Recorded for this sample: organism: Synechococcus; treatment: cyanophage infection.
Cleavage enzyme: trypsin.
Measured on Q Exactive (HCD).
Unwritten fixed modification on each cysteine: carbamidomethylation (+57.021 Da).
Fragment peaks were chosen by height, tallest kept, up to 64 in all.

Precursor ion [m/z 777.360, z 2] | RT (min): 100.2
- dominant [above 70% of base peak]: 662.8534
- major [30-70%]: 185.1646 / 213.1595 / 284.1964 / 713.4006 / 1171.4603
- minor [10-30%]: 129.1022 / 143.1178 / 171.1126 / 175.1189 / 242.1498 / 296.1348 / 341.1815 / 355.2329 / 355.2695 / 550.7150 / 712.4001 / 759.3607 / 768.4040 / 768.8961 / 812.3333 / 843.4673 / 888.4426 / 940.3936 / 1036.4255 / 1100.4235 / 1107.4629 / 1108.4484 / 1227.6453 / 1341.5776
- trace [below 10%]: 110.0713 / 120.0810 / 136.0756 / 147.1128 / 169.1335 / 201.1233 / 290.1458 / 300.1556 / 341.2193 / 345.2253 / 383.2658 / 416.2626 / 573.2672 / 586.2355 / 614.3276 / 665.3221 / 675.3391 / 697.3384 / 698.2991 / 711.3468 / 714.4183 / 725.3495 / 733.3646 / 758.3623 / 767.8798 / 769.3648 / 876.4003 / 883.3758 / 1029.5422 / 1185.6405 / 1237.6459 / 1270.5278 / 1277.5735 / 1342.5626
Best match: LVAVACGANM(+15.99)NFDR
Certainty: confident, 99%
PTMs: oxidation on M10
Molecular formula: C64H104N20O21S2
Matched intensity: 45%
Order taken from the database: L1-V2, N9-F12
Identified fragments: 120.0810 -> immonium F, 175.1189 -> y1, 185.1646 -> a2, 213.1595 -> b2, 242.1498 -> int AVA, 284.1964 -> b3, 290.1458 -> y2, 341.2193 -> int VAVA, 355.2695 -> a4, 383.2658 -> b4, 550.7150 -> y9²⁺, 586.2355 -> y10²⁺, 614.3276 -> b6, 812.3333 -> y6, 876.4003 -> y8-CH4SO, 883.3758 -> y7, 940.3936 -> y8, 1036.4255 -> y9-CH4SO, 1100.4235 -> y9, 1107.4629 -> y10-CH4SO, 1171.4603 -> y10, 1270.5278 -> y11, 1277.5735 -> y12-CH4SO, 1341.5776 -> y12